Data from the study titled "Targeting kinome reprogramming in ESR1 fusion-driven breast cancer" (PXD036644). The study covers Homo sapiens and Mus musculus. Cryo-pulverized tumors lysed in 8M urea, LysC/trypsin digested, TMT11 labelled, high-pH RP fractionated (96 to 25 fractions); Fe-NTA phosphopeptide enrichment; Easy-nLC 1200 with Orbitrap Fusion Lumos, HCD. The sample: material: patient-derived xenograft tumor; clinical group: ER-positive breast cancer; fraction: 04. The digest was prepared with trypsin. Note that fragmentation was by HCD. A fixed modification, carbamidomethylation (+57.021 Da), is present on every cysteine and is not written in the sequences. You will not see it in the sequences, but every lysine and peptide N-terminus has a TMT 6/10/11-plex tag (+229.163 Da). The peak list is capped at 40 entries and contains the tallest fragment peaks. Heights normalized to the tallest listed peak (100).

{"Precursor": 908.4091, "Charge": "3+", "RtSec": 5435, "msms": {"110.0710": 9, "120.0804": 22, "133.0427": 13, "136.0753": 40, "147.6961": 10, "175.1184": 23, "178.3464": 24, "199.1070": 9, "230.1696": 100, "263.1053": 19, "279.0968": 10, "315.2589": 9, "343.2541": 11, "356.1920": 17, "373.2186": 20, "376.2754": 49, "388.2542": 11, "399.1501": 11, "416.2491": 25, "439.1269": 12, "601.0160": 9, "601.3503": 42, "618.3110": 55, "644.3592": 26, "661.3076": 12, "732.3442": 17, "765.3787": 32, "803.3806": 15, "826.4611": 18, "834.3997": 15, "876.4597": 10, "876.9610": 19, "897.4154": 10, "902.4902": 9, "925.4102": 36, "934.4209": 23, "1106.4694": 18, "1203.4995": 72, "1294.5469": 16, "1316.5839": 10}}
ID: ICDFCYDLLSTGDMAACQPTR (confidence 99%)
Mods: only the fixed ones
Chemical formula: C111[13C]4H180N29[15N]O38S4
Calculated monoisotopic mass: 2722.2062 Da
Matched intensity: 66%
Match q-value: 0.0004
Protein match: Pleckstrin homology domain-containing family F member 2 (Plekhf2, Q91WB4)
Residues: 203-223
Species: Mus musculus
Measured neutral mass: 2722.205 Da
Peaks accounted for: 175.1184 = y1 | 373.2186 = y3 | 661.3076 = y5 | 732.3442 = y6 | 803.3806 = y7 | 934.4209 = y8 | 1106.4694 = y10 | 1294.5469 = y12 | 343.2541 = b1 | 618.3110 = b3 | 765.3787 = b4 | 925.4102 = b5 | 1203.4995 = b7 | 1316.5839 = b8 | 356.1920 = y3-NH3 | 315.2589 = a1 | 897.4154 = a5 | 199.1070 = int(PT) | 279.0968 = int(YD) | 439.1269 = int(CYD) | 120.0804 = immonium F | 133.0427 = immonium C(cam) | 136.0753 = immonium Y | 230.1696 = whole tag